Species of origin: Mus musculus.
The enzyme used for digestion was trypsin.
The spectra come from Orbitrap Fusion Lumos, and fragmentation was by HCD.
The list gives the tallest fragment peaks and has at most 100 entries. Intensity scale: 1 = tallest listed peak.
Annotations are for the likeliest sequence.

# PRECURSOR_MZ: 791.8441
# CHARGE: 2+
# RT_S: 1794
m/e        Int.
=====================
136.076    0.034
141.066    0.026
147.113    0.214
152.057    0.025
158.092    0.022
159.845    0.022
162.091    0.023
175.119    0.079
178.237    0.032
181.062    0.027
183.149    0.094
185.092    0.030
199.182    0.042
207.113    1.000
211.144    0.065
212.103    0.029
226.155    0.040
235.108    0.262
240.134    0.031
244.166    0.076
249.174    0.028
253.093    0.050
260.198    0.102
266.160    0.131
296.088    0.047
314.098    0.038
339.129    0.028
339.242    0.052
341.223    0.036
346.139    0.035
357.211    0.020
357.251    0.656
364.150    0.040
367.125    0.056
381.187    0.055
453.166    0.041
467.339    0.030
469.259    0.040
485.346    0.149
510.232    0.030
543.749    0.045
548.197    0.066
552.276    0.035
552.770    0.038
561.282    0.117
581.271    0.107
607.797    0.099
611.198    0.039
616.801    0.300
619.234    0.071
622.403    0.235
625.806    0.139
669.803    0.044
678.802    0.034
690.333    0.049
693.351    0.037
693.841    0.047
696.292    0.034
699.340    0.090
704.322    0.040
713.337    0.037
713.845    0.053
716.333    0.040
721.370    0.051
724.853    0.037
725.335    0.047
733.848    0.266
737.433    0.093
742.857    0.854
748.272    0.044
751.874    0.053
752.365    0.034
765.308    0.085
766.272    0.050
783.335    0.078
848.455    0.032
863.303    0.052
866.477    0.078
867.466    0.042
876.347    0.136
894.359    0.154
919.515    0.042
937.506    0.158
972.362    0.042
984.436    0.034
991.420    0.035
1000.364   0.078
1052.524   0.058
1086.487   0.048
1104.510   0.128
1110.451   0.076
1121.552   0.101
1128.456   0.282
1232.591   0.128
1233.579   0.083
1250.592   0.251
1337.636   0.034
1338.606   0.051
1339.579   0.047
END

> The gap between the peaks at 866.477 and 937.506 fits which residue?
The residue matching the gap of 71.029 is alanine (A), residue mass 71.037.

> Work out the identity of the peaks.
147.113: y1
260.198: y2
357.251: y3
485.346: y4
622.403: y5
737.433: y6
866.477: y7
937.506: y8
469.259: y8^2+
1052.524: y9
235.108: b2
364.150: b3
339.242: y3-H2O
848.455: y7-H2O
1121.552: y10-H3PO4
561.282: y10-H3PO4^2+
1250.592: y11-H3PO4
625.806: y11-H3PO4^2+
699.340: y12-H3PO4^2+
346.139: b3-H2O
548.197: b5-H3PO4
619.234: b6-H3PO4
748.272: b7-H3PO4
863.303: b8-H3PO4
1000.364: b9-H3PO4
1128.456: b10-H3PO4
1338.606: b12-H3PO4
669.803: b12-H3PO4^2+
207.113: a2
742.857: p-H3PO4^2+
783.335: p-NH3^2+
183.149: internal PL-CO
211.144: internal PL
226.155: internal KP
253.093: internal DH
266.160: internal HK
381.187: internal DHK
510.232: internal EDHK

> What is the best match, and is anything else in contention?
SFES(+79.97)DAEDHKPLK (firm)